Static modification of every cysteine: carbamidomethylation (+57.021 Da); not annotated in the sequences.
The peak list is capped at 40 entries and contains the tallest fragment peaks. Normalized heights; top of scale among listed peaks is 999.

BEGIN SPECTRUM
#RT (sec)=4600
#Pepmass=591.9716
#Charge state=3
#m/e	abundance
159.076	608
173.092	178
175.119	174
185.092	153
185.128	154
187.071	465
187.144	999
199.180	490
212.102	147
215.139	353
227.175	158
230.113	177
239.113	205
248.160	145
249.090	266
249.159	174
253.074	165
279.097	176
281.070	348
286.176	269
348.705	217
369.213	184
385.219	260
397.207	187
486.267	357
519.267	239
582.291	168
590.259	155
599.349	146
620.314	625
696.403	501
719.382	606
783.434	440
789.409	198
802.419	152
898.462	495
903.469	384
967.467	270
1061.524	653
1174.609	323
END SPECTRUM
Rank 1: GEQTAIIYDSPITHTK [near certain]
Explained intensity: 41%
Cleavages seen: 10 of 15
Protein match: Propionate--CoA ligase (prpE, Q5LPB4)
Residues: 67-82
Precursor neutral mass: 1772.893 Da
Stretches of unproven order: G1-E2, Q3-I6, T15-K16
Annotated peaks: 248.16 y_2, 385.22 y_3, 486.27 y_4, 599.35 y_5, 696.40 y_6, 348.71 y_6++, 783.43 y_7, 898.46 y_8, 1061.52 y_9, 1174.61 y_10, 187.07 b_2, 582.29 b_6-H2O, 159.08 a_2, 286.18 TAI internal
Apparently also in the isolation window: TLTM(ox)VTTWGR [z=2] - 175.12 y_1, 215.14 b_2, 519.27 y_4, 620.31 y_5, 719.38 y_6, 967.47 y_8

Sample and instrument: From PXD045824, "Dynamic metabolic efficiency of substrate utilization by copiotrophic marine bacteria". The study's record names Alteromonas macleodii and Ruegeria pomeroyi DSS-3. Cleaved with trypsin. Data acquired on Orbitrap Fusion.